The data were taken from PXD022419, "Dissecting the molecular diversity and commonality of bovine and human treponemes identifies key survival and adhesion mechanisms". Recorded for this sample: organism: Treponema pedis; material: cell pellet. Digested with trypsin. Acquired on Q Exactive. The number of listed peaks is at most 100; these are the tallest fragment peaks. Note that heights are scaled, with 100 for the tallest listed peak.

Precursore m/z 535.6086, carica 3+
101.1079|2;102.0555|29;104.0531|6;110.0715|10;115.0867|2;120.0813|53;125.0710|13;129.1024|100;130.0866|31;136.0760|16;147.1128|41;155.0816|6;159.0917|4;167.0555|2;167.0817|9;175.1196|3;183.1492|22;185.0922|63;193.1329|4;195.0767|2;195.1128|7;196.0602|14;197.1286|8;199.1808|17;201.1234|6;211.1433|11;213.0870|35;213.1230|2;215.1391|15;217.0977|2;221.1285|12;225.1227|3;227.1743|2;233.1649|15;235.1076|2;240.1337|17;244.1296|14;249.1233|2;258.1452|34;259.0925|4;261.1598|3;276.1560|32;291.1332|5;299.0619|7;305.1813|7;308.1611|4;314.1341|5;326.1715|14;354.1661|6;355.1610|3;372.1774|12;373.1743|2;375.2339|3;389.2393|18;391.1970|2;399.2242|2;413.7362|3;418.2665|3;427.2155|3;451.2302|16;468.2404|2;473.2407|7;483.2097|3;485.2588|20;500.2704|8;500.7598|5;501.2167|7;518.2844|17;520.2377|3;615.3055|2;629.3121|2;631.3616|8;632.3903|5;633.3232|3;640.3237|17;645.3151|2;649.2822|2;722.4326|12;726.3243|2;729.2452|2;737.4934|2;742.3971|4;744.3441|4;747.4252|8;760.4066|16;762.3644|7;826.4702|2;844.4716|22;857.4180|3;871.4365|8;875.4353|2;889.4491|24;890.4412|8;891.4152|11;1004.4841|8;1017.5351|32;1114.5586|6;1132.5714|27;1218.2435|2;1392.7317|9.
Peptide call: DPLFDKEELEIEK
Certainty: 99%
PTMs: none; Theoretical neutral mass: 1603.7981 Da; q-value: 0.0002; From protein: Peptidase M16 domain-containing protein (TPE_0593, S6A825); Location: 142-154
Peaks accounted for: 101.1079 = imm. K | 102.0555 = imm. E | 120.0813 = imm. F | 129.1024 = y1-H2O | 130.0866 = y1-NH3 | 147.1128 = y1 | 183.1492 = int(PL-CO) | 185.0922 = a2 | 195.0767 = b2-H2O | 211.1433 = int(PL) | 213.0870 = b2 | 233.1649 = int(LF-CO) | 244.1296 = int(DK) | 258.1452 = y2-H2O | 259.0925 = int(EE) | 261.1598 = int(LF) | 276.1560 = y2 | 308.1611 = b3-H2O | 326.1715 = b3 | 354.1661 = int(EEL-H2O) | 355.1610 = int(DKE-H2O) | 372.1774 = int(EEL) | 373.1743 = int(DKE) | 389.2393 = y3 | 391.1970 = int(FDK) | 427.2155 = y10^3 | 473.2407 = b4 | 485.2588 = int(ELEI) | 500.2704 = y4-H2O | 500.7598 = y8-NH3^2 | 501.2167 = int(EELE) | 518.2844 = y4 | 520.2377 = int(FDKE) | 631.3616 = y5 | 640.3237 = y10^2 | 742.3971 = y6-H2O | 760.4066 = y6 | 871.4365 = y7-H2O | 889.4491 = y7 | 1017.5351 = y8 | 1114.5586 = y9-H2O | 1132.5714 = y9 | 1392.7317 = y11